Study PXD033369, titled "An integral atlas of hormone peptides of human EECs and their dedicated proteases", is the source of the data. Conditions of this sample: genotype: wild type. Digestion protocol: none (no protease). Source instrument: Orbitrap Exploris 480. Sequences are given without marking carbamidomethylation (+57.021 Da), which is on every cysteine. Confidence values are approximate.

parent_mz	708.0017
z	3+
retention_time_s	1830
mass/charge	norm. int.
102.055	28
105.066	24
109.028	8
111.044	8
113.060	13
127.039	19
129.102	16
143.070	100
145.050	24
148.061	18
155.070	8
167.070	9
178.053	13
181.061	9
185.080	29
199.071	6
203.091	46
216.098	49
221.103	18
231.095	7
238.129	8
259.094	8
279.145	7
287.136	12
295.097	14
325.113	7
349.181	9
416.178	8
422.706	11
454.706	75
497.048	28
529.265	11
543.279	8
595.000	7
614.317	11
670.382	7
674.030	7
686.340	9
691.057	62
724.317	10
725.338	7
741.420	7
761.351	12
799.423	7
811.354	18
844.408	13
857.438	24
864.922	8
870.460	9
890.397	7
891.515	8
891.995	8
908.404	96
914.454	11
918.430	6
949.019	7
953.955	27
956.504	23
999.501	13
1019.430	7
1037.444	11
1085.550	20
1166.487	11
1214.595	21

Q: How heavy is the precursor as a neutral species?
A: A neutral mass of 2120.983 Da follows from (m/z − 1.00728) × 3.

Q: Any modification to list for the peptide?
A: Yes: oxidation on M18.

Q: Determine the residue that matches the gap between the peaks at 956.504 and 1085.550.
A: Gap 129.046: glutamate (E), residue mass 129.043.

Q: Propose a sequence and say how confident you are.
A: SQAELKEAVEEPSSKDVM(ox)E
P(correct): 0.99

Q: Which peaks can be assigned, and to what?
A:
y1+ 148.06
y2+ 295.10
y6+ 724.32
y7+ 811.35
y8+ 908.40
y8++ 454.71
y9+ 1037.44
y10+ 1166.49
y16++ 918.43
y17++ 953.96
b2+ 216.10
b3+ 287.14
b4+ 416.18
b5+ 529.27
b8+ 857.44
b9+ 956.50
b10+ 1085.55
b10++ 543.28
b11+ 1214.60
b16++ 864.92
b17++ 914.45
y8-CH4SO+ 844.41
y8-H2O+ 890.40
y8-CH4SO++ 422.71
y9-H2O+ 1019.43
b2-NH3+ 199.07
EE internal 259.09
PSSKDV internal 614.32
E immonium 102.06

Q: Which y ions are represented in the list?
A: y1, y2, y6, y7, y8, y9, y10, y16 and y17.